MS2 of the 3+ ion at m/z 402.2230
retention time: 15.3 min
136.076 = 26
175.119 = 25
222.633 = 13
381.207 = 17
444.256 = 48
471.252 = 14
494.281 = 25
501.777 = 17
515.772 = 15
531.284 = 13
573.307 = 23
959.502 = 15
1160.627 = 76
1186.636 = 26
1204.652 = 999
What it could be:
  RRPTYSPTAR	0.90
Chemical formula: C51H85N19O15 | Theoretical neutral mass: 1203.6473 Da | Precursor error: -0.1 ppm | Share of listed intensity explained: 90% | Bonds covered: 4 of 9 | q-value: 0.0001 | Protein: Acylated pleckstrin-homology domain-containing protein, putative (PF3D7_0414600, Q8I1U2) | Position in protein: 79-88 | Protein's organism: Plasmodium falciparum | Stretches of unproven order: R1-Y5, P7-T8
Ion assignments: y1 = 175.119 | y4 = 444.256 | y4^2 = 222.633 | y5 = 531.284 | b6^2 = 381.207 | b8 = 959.502 | b9^2 = 515.772 | b4-17 = 494.281 | b8-18^2 = 471.252 | prec = 1204.652 | imm. Y = 136.076

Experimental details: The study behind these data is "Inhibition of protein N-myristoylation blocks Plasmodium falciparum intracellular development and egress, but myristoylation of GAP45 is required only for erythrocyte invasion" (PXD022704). Taxonomy: Plasmodium falciparum 3D7. Sample details: strain: 3D7; material: schizont-stage parasites (saponin-lysed infected erythrocytes); treatment: vehicle (DMSO); time: 11 hours labelling, 34 to 45 hours post-invasion; medium: RPMI 1640 with Albumax II; extract: YnMyr-labelled proteins, neutravidin enriched. The proteins underwent trypsin digestion. Which instrument? Q Exactive.